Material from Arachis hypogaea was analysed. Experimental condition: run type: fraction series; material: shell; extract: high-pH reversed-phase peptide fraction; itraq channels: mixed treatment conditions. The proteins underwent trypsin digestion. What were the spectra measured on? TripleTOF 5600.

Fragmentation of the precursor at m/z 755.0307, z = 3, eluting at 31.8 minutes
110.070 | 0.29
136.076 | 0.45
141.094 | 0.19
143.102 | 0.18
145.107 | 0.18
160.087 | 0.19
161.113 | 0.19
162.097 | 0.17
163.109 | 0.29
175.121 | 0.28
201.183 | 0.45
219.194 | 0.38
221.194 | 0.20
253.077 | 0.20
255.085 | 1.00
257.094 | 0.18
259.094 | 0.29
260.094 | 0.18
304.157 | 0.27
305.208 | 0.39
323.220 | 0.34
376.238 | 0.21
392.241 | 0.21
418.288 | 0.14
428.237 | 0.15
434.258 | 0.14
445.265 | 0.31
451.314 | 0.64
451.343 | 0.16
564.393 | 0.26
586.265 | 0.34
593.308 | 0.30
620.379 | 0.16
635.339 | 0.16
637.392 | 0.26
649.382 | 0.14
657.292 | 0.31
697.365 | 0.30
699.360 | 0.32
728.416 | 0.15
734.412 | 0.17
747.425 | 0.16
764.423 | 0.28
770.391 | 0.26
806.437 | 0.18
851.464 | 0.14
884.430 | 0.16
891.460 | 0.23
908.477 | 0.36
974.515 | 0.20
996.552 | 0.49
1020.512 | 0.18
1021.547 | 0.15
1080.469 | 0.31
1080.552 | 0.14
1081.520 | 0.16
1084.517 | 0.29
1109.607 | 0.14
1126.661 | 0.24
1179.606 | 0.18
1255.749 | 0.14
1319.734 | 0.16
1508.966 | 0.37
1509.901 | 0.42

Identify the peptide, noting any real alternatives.
[iTRAQ8plex]-STGVDGSGDVEANLATM[Oxidation]YR
ID confidence: 0.99

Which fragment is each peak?
175.121 -> y1, 586.265 -> y4, 657.292 -> y5, 770.391 -> y6, 884.430 -> y7, 1084.517 -> y9, 392.241 -> b1, 649.382 -> b4, 764.423 -> b5, 908.477 -> b7, 593.308 -> y5-CH4SO, 1020.512 -> y9-CH4SO, 136.076 -> Imm-Y

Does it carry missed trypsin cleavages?
Missed sites: 0.